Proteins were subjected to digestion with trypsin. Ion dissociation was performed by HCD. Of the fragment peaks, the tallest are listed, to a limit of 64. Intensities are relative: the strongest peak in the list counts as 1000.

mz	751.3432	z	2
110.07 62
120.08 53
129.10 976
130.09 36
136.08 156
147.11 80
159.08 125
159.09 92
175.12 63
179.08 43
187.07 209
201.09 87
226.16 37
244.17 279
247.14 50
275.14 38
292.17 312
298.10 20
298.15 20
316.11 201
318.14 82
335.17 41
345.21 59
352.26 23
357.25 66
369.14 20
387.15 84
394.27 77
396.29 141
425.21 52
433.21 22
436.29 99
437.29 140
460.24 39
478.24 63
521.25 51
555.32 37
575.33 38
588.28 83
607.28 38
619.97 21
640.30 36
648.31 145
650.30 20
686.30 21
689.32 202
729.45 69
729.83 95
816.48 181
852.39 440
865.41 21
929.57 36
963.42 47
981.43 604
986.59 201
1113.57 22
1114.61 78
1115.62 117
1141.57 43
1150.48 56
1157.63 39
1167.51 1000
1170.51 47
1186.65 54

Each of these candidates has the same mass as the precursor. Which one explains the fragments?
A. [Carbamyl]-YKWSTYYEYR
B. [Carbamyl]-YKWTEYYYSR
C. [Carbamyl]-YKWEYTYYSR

Option C.

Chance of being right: 0.99
Fragment assignments: 175.12 y(1), 425.21 y(3), 588.28 y(4), 689.32 y(5), 852.39 y(6), 981.43 y(7), 1167.51 y(8), 648.31 y(9)(2+), 335.17 b(2), 521.25 b(3), 650.30 b(4), 963.42 y(7)-H2O, 1150.48 y(8)-NH3, 318.14 b(2)-NH3, 179.08 a(1), 607.28 int(KWEY), 136.08 imm Y, 159.09 imm W